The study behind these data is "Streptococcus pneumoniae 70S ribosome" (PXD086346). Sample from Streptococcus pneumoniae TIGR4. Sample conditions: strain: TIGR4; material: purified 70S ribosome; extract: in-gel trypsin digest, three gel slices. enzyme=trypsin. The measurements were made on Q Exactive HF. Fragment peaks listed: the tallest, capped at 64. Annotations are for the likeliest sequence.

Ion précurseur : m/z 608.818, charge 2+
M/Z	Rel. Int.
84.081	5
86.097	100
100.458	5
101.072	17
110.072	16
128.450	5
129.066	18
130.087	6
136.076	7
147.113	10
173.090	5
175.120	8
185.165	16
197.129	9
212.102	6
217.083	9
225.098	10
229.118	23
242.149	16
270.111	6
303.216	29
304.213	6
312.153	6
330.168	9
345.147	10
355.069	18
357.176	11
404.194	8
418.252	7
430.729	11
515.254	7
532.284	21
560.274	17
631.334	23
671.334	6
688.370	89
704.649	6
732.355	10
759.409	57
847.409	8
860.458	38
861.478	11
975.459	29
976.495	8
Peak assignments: 147.113 -> y1; 303.216 -> y2; 532.284 -> y4; 688.370 -> y6; 759.409 -> y7; 860.458 -> y8; 430.729 -> y8++; 129.066 -> b2; 242.149 -> b3; 357.176 -> b4; 130.087 -> y1-NH3; 515.254 -> y4-NH3; 101.072 -> a2; 173.090 -> TA internal; 217.083 -> DT internal; 229.118 -> LD internal; 312.153 -> LDT-H2O internal; 330.168 -> LDT internal; 84.081 -> Imm-K-NH3; 86.097 -> Imm-L/I
Peptide: GALDTAGVNDRK
Estimated confidence: very high, 99%
Elemental formula: C49H85N17O19
Calculated mass: 1215.6208 Da
Share of listed intensity explained: 66%
Source protein: Small ribosomal subunit protein uS12 (rpsL, P0A4A7)
Precursor neutral mass: 1215.621 Da